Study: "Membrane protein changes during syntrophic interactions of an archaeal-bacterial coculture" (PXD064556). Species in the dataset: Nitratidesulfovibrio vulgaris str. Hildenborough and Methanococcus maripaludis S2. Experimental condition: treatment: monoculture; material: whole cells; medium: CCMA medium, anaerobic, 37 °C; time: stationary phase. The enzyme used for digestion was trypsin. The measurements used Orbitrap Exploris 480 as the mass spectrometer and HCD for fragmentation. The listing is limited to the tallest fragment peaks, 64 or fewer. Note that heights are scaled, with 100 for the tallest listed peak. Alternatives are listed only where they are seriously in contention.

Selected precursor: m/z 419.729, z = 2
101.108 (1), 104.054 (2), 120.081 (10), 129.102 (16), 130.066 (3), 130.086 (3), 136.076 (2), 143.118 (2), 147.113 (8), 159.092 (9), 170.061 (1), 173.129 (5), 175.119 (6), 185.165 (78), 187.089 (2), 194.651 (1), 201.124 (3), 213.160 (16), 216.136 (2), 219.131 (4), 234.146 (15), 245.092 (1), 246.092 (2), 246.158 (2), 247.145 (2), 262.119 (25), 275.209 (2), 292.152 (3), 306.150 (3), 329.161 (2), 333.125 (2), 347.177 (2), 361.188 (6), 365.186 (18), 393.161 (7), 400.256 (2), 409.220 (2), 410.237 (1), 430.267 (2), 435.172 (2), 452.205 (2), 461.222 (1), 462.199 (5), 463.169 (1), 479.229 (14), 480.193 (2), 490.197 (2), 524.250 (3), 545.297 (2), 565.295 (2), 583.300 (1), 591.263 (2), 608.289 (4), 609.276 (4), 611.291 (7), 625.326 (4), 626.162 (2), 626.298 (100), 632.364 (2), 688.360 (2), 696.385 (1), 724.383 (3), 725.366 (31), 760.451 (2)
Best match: LVFNMSK (confidence 99%)
Calculated monoisotopic mass: 837.4419 Da; Bond coverage: 6 of 6; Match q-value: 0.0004; Protein match: Signal recognition particle 54 kDa protein (srp54, Q6LX03); Protein positions: 47-53; Measured neutral mass: 837.443 Da; Stretches of unproven order: none
Interpreted peaks: [(626.30, "y5"), (185.17, "a2"), (725.37, "y6"), (262.12, "internal FN"), (365.19, "y3"), (213.16, "b2"), (129.10, "y1-H2O"), (234.15, "y2"), (479.23, "y4"), (120.08, "imm. F"), (147.11, "y1"), (393.16, "internal FNM"), (361.19, "internal VFN"), (462.20, "y4-NH3"), (608.29, "y5-H2O"), (609.28, "y5-NH3"), (130.09, "y1-NH3"), (216.14, "y2-H2O"), (480.19, "internal FNMS"), (104.05, "imm. M"), (246.09, "internal NM"), (347.18, "y3-H2O"), (333.13, "internal NMS"), (247.15, "internal VF"), (461.22, "y4-H2O"), (101.11, "imm. K")]